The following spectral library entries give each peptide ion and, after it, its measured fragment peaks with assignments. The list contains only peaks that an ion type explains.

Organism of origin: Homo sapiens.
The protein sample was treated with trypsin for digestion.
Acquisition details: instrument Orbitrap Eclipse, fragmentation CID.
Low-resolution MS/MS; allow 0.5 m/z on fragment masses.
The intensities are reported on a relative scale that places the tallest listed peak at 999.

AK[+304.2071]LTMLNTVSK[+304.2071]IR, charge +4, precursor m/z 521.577
```
359.97 317 "b4 2+"
404.45 101 "y4 2+"
425.24 98 "b5 2+"
454.07 133 "y5 2+"
473.04 159 "b6-H2O 2+"
482.11 177 "b6 2+"
489.91 329 "y10 3+"
504.48 574 "y6 2+ or b2"
561.42 373 "y7 2+"
617.80 629 "y8 2+"
683.74 999 "y9 2+"
718.49 50 "b4"
734.30 464 "y10 2+"
790.80 101 "y11 2+"
```
How sure: confident

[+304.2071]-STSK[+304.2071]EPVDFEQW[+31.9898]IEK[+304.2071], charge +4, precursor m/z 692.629
```
392.23 33 "b1"
451.36 452 "y1"
452.33 83 "y1 M+1"
493.25 22 "b2"
507.01 95 "b4 2+"
562.40 105 "b3-H2O or y2-H2O"
571.35 382 "b5 2+"
580.41 999 "y2"
581.37 261 "y2 M+1"
658.53 27 "y7 2+"
669.41 269 "b7 2+"
727.25 337 "b8 2+"
730.38 275 "y12 3+"
800.74 317 "b9 2+"
814.19 29 "y10 2+"
864.93 209 "b10 2+"
911.51 44 "y4"
929.23 246 "b11 2+"
1038.34 486 "b12 2+"
```
How sure: fairly confident